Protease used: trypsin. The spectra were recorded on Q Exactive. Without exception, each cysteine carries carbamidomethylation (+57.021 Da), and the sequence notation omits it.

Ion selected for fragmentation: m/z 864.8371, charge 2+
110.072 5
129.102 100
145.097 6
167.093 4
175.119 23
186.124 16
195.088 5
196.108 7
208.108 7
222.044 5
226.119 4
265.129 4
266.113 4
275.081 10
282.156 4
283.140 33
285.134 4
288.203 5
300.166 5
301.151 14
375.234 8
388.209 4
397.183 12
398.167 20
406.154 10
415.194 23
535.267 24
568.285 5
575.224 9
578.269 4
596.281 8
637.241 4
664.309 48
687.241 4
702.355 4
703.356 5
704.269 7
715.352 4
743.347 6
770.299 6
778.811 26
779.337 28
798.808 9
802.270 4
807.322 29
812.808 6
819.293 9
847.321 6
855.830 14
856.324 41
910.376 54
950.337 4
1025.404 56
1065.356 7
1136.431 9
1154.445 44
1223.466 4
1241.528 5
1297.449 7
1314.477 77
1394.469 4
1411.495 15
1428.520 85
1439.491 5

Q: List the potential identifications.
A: DGKNCEDMDECSIR
Estimated confidence: 0.99
Not ruled out: none in contention

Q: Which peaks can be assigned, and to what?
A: 1428.520 y11, 1314.477 y10, 1025.404 y8, 910.376 y7, 664.309 y5, 1154.445 y9, 856.324 p-NH3 2+, 283.140 b3-H2O, 807.322 y13 2+, 779.337 y6, 778.811 y12 2+, 535.267 y4, 175.119 y1, 415.194 b4, 398.167 b4-NH3, 186.124 GK internal, 1411.495 y11-NH3, 301.151 b3, 855.830 p-H2O 2+, 397.183 b4-H2O, 275.081 NC internal, 1136.431 y9-H2O, 798.808 y13-NH3 2+, 575.224 b5, 819.293 b7, 375.234 y3, 704.269 b6, 1297.449 y10-NH3, 1065.356 b9, 770.299 y12-NH3 2+, 300.166 GKN internal, 288.203 y2, 950.337 b8, 802.270 b7-NH3, 687.241 b6-NH3

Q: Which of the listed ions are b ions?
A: b3, b4, b5, b6, b7, b8 and b9.